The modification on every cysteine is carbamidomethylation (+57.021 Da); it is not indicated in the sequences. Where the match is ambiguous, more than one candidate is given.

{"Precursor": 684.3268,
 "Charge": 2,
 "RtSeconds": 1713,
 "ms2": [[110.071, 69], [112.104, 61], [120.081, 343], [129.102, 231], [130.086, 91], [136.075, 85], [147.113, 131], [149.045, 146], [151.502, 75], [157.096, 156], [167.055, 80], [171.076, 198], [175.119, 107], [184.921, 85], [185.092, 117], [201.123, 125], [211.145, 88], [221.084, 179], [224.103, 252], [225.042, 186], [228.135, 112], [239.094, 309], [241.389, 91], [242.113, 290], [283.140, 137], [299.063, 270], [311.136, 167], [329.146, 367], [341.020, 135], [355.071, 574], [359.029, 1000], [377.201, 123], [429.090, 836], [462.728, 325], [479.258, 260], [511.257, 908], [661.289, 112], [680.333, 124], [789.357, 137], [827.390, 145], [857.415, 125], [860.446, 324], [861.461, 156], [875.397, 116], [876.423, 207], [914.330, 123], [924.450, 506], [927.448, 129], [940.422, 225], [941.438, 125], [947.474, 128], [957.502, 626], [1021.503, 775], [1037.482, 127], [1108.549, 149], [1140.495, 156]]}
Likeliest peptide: GTTSPPFGM(+15.99)VTEK, secure
Modified residues: oxidation on M9; Chemical formula: C59H94N14O21S; Observed mass: 1366.639 Da; Residues the ladder does not order: G1-T3, G8-V10, T11-E12
Peak labels: imm(F) at 120.081, y1-H2O at 129.102, y1-NH3 at 130.086, y1 at 147.113, b3-H2O at 242.113, b4-H2O at 329.146, y3 at 377.201, y8++ at 462.728, y9-CH4SO++ at 479.258, y9++ at 511.257, y6 at 680.333, y7 at 827.390, y8-CH4SO at 860.446, y8 at 924.450, y9-CH4SO at 957.502, y9 at 1021.503, y10 at 1108.549

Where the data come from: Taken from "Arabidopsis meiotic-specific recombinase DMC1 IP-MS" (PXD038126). Organism: Arabidopsis thaliana. Recorded for this sample: treatment: anti-FLAG immunoprecipitation. The digesting enzyme was trypsin. Tandem mass spectra were obtained on Orbitrap Fusion Lumos by means of HCD fragmentation.